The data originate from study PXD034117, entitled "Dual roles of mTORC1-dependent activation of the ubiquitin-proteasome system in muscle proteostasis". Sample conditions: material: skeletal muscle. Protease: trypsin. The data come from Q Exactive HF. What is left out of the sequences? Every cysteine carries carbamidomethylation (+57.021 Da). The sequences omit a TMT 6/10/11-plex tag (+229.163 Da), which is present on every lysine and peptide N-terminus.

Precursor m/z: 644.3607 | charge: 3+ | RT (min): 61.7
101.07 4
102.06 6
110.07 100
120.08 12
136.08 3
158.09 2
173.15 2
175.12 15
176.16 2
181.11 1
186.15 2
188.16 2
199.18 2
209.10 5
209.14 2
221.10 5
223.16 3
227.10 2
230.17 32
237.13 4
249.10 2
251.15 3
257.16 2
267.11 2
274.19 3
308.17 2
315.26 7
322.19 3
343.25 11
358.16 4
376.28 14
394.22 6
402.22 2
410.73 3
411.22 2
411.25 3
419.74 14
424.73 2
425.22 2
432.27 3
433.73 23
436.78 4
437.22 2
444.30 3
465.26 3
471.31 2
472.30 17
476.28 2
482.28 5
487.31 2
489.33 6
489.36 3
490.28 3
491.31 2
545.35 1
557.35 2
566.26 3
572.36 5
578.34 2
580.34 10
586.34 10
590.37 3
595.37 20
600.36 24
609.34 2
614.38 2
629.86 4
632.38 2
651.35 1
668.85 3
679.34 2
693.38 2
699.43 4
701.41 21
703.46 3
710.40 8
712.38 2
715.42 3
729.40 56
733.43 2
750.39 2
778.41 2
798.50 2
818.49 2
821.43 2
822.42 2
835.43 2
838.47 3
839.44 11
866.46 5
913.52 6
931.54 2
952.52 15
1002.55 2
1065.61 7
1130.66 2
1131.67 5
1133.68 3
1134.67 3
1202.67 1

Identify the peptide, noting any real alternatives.
1. LEQEHLLEDIAHVR (confidence 99%)

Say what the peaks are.
101.07 [imm(Q)] | 102.06 [imm(E)] | 110.07 [imm(H)] | 158.09 [y1-NH3] | 175.12 [y1] | 181.11 [internal AH-CO] | 209.10 [internal AH] | 209.14 [internal HV-CO] | 223.16 [internal HL-CO] | 230.17 [tag ion] | 237.13 [internal HV] | 249.10 [internal EH-H2O] | 251.15 [internal HL] | 257.16 [y2-NH3] | 267.11 [internal EH] | 274.19 [y2] | 308.17 [internal AHV] | 315.26 [a1] | 322.19 [internal IAH] | 343.25 [b1] | 358.16 [internal LED] | 394.22 [y3-NH3] | 411.25 [y3] | 424.73 [b5-H2O++] | 425.22 [b5-NH3++] | 433.73 [b5++] | 437.22 [internal DIAH] | 444.30 [a2] | 465.26 [y4-NH3] | 472.30 [b2] | 482.28 [y4] | 490.28 [b6++] | 572.36 [a3] | 578.34 [y5-NH3] | 595.37 [y5] | 600.36 [b3] | 668.85 [b9++] | 693.38 [y6-NH3] | 701.41 [a4] | 710.40 [y6] | 712.38 [b4-NH3] | 729.40 [b4] | 821.43 [y7-H2O] | 838.47 [a5] | 839.44 [y7] | 866.46 [b5] | 952.52 [y8] | 1065.61 [y9] | 1202.67 [y10]
Another precursor seems to contribute: LQDLVDK, 2+, precursor 644.90. Ions: 376.28 [y1] | 471.31 [b2] | 491.31 [y2] | 586.34 [b3] | 590.37 [y3] | 699.43 [b4] | 703.46 [y4] | 798.50 [b5] | 818.49 [y5] | 913.52 [b6]